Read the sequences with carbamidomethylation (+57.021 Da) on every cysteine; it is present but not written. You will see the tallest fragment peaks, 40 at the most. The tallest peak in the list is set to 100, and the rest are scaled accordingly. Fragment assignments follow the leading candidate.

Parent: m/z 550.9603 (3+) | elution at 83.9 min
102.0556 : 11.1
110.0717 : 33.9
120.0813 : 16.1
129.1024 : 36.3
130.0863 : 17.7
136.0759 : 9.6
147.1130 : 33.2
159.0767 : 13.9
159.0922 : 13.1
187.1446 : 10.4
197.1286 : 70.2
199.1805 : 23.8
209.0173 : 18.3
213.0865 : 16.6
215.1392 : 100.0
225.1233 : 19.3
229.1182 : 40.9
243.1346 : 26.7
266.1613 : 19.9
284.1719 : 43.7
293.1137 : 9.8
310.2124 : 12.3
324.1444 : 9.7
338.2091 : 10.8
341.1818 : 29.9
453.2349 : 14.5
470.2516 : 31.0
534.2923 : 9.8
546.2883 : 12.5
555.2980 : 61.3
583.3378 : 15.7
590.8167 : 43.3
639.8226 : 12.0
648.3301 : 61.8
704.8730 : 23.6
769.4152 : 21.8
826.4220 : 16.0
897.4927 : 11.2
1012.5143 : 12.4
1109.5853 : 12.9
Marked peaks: 215.14 = a(2), 648.33 = y(10)^2+, 555.30 = y(8)^2+, 284.17 = y(2), 590.82 = y(9)^2+, 229.12 = int ID, 129.10 = y(1)-18, 110.07 = imm. H, 147.11 = y(1), 470.25 = y(3), 341.18 = int PDK, 243.13 = b(2), 704.87 = y(11)^2+, 769.42 = y(5), 266.16 = y(2)-18, 225.12 = b(2)-18, 130.09 = y(1)-17, 213.09 = int PD, 826.42 = int PDKWLW, 583.34 = y(4), 453.23 = b(4)-18, 159.09 = imm. W, 1109.59 = y(8), 546.29 = y(8)-18^2+, 639.82 = y(10)-17^2+, 102.06 = a(1), 338.21 = b(3)-18, 324.14 = int WH
Peptide call: ELIDAPDKWLWHK
How sure: 0.99
Formula: C79H115N19O20
Calculated monoisotopic mass: 1649.8566 Da
Error: +1.5 ppm
Explained intensity: 78%
Bonds covered: 9 of 12
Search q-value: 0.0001
Observed mass: 1649.859 Da
Order not fixed by the main ion series: E1-L2, P6-K8

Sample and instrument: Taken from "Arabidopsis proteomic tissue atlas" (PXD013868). Derived from Arabidopsis thaliana. The enzyme used for digestion was trypsin. Mass spectrometer Q Exactive HF, fragmentation HCD.